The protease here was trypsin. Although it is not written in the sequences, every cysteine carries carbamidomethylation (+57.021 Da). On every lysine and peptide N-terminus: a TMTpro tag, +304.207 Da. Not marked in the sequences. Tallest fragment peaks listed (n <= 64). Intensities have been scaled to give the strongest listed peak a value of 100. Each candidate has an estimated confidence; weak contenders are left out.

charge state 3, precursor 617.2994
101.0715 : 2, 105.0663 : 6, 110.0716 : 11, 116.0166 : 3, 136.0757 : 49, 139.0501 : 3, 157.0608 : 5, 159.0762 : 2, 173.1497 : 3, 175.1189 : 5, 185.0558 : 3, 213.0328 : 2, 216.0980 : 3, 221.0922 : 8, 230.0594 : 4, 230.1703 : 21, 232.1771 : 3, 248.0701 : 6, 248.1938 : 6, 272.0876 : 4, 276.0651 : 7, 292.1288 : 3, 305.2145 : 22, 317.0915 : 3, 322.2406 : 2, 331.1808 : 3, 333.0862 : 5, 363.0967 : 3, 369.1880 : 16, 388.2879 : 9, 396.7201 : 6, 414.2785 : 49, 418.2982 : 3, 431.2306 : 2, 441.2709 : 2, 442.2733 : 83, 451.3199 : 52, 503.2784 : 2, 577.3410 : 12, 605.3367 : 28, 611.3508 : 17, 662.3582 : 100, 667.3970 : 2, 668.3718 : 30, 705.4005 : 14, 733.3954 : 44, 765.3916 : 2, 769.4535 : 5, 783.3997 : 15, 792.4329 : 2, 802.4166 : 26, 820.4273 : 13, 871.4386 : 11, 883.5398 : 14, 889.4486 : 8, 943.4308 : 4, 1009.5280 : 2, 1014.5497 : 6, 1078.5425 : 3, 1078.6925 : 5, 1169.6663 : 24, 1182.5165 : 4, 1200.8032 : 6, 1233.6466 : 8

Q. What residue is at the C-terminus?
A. The residue is lysine (K).

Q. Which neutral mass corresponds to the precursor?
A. 1848.876 Da = 3 × (m/z − 1.00728).

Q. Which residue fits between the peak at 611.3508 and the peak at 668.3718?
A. Gap: 57.0210 | Match: glycine (G) | Residue mass: 57.0215

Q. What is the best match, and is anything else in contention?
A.
* HYGASSCDGCK (confidence 99%)

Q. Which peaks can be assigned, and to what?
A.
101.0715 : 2 unassigned, 105.0663 : 6 unassigned, 110.0716 : 11 Imm-H, 116.0166 : 3 unassigned, 136.0757 : 49 Imm-Y, 139.0501 : 3 unassigned, 157.0608 : 5 unassigned, 159.0762 : 2 AS internal, 173.1497 : 3 unassigned, 175.1189 : 5 unassigned, 185.0558 : 3 unassigned, 213.0328 : 2 unassigned, 216.0980 : 3 GAS internal, 221.0922 : 8 YG internal, 230.0594 : 4 SC-H2O internal, 230.1703 : 21 unassigned, 232.1771 : 3 unassigned, 248.0701 : 6 SC internal, 248.1938 : 6 unassigned, 272.0876 : 4 unassigned, 276.0651 : 7 CD internal, 292.1288 : 3 YGA internal, 305.2145 : 22 cleaved tag, 317.0915 : 3 unassigned, 322.2406 : 2 unassigned, 331.1808 : 3 unassigned, 333.0862 : 5 CDG internal, 363.0967 : 3 SCD internal, 369.1880 : 16 unassigned, 388.2879 : 9 unassigned, 396.7201 : 6 unassigned, 414.2785 : 49 a1+, 418.2982 : 3 unassigned, 431.2306 : 2 unassigned, 441.2709 : 2 unassigned, 442.2733 : 83 b1+, 451.3199 : 52 y1+, 503.2784 : 2 unassigned, 577.3410 : 12 a2+, 605.3367 : 28 b2+, 611.3508 : 17 y2+, 662.3582 : 100 b3+, 667.3970 : 2 unassigned, 668.3718 : 30 y3+, 705.4005 : 14 a4+, 733.3954 : 44 b4+, 765.3916 : 2 y4-H2O+, 769.4535 : 5 unassigned, 783.3997 : 15 y4+, 792.4329 : 2 a5+, 802.4166 : 26 b5-H2O+, 820.4273 : 13 b5+, 871.4386 : 11 unassigned, 883.5398 : 14 unassigned, 889.4486 : 8 b6-H2O+, 943.4308 : 4 y5+, 1009.5280 : 2 unassigned, 1014.5497 : 6 unassigned, 1078.5425 : 3 unassigned, 1078.6925 : 5 unassigned, 1169.6663 : 24 unassigned, 1182.5165 : 4 b8+, 1200.8032 : 6 unassigned, 1233.6466 : 8 unassigned

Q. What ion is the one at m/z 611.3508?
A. The ion y2+ accounts for m/z 611.3508: the last 2 residues (CK), charge 1+.

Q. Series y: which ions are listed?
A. y1, y2, y3, y4 and y5.